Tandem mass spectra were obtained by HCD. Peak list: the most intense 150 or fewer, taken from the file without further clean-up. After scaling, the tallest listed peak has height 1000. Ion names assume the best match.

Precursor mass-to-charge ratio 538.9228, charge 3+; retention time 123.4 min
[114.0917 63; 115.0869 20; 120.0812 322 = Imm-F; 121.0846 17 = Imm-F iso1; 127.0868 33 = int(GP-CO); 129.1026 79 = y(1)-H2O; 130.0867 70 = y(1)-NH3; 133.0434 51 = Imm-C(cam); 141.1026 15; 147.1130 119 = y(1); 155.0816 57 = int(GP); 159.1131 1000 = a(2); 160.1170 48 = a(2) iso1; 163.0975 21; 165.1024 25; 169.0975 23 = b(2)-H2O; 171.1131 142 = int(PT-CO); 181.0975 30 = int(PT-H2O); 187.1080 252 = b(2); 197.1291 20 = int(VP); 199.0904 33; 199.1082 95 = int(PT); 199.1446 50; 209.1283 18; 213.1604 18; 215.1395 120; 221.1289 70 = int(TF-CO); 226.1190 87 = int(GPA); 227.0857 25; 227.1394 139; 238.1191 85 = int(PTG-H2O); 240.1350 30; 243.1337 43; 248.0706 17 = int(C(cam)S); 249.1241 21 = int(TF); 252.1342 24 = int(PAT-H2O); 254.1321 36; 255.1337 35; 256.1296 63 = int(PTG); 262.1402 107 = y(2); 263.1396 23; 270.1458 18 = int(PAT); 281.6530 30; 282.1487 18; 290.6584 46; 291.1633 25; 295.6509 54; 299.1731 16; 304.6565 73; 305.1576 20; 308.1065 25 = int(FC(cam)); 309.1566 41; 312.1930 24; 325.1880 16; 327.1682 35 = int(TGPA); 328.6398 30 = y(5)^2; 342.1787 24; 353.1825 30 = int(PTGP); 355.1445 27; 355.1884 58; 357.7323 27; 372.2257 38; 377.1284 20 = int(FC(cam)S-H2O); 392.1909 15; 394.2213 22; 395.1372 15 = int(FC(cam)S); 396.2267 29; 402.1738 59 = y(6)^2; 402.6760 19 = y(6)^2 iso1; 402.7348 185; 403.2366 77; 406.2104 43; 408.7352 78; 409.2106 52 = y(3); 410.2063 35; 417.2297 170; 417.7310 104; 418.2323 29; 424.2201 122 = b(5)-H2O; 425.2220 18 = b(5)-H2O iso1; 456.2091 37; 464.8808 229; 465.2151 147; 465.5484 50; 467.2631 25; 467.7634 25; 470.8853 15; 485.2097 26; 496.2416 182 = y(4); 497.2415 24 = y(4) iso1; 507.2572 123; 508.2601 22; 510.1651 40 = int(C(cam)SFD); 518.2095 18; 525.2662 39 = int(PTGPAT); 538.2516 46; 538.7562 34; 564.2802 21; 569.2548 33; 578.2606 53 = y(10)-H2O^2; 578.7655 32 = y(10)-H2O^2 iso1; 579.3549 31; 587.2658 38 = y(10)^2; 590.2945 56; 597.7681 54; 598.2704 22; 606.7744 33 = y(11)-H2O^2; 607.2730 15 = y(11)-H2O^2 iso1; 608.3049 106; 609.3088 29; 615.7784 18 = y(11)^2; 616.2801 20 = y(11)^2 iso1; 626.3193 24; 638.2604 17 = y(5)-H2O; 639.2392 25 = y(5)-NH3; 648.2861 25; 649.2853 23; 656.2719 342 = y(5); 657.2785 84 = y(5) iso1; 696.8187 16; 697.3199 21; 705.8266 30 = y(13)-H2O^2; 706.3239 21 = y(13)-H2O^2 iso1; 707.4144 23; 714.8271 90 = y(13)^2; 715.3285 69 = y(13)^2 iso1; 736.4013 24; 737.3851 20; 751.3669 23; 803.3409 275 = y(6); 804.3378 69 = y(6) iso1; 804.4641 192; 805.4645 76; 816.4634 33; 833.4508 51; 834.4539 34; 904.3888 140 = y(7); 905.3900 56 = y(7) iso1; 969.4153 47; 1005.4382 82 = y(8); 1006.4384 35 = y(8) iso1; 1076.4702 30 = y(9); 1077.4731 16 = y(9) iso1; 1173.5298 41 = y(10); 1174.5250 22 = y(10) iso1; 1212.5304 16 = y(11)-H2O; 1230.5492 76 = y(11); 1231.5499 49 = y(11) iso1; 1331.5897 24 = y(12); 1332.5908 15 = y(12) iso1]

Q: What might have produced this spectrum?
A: SVPTGPATTFC(cam)SFDK
Certainty: high, 99%
Competing matches: none

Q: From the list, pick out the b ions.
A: b2.